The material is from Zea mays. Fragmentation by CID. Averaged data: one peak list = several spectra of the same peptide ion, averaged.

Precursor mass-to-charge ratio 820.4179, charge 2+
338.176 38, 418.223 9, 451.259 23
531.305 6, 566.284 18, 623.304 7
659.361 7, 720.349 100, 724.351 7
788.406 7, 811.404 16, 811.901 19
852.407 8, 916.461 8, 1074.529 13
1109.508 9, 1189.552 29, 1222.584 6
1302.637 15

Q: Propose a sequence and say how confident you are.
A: TVHIDGTQEQIEAAK - 99%

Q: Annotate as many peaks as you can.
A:
b3: 338.176
y4: 418.223
b4: 451.259
y5: 531.305
b5: 566.284
b6: 623.304
y6: 659.361
y13(2+): 720.349
b7: 724.351
y7: 788.406
prec-18(2+): 811.404
prec-17(2+): 811.901
b8: 852.407
y8: 916.461
y10: 1074.529
b10: 1109.508
y11: 1189.552
b11: 1222.584
y12: 1302.637

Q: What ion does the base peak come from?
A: Identity of m/z 720.349: y13(2+) - the last 13 residues (HIDGTQEQIEAAK), charge 2+.

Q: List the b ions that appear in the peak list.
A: b3, b4, b5, b6, b7, b8, b10 and b11.

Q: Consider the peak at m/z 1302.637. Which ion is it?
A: The peak at m/z 1302.637 is the ion y12, which here means the last 12 residues (IDGTQEQIEAAK), charge 1+.

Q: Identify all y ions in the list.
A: y4, y5, y6, y7, y8, y10, y11, y12 and y13.